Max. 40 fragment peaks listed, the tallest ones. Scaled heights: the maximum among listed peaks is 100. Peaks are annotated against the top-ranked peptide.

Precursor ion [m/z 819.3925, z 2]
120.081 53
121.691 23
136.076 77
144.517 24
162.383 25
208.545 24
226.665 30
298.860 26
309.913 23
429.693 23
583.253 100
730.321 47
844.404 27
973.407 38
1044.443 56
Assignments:
  120.081 imm(F)
  136.076 imm(Y)
  583.253 b2+
  730.321 b3+
  973.407 b5+
  1044.443 b6+
Proposed peptide: (+304.21)-C(+45.99)EFQDAYVLLS
Conf.: 0.80
Close rivals: nothing close
Measured neutral mass: 1636.770 Da

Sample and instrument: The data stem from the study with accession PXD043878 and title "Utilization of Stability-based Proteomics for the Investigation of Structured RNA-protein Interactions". Organism of origin: Homo sapiens. The sample: strain: LNCaP; material: nuclear lysate. Enzyme: trypsin. The fragmentation method was HCD, and the measurements were made on Orbitrap Exploris 480.